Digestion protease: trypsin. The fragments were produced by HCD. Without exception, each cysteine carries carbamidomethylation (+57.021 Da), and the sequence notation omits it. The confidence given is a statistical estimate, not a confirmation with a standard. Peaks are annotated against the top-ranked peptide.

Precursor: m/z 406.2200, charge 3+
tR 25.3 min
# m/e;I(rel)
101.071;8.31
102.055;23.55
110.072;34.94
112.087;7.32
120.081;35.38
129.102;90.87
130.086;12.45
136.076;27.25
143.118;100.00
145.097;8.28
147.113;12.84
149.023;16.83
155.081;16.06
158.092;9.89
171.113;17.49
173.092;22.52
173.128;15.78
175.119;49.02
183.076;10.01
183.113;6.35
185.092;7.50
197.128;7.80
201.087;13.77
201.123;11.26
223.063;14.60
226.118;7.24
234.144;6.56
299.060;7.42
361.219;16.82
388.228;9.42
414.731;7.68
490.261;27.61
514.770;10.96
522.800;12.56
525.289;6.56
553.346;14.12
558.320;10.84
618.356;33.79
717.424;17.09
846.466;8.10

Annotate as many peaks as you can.
m/z 102.055: Imm-E
m/z 112.087: Imm-R-NH3
m/z 143.118: a2
m/z 158.092: y1-NH3
m/z 171.113: b2
m/z 175.119: y1
m/z 361.219: y3
m/z 414.731: y7-H2O^2
m/z 490.261: y4
m/z 514.770: y9-H2O^2
m/z 618.356: y5
m/z 717.424: y6
m/z 846.466: y7

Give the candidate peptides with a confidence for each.
#1 GLEAEVKESVR (90%)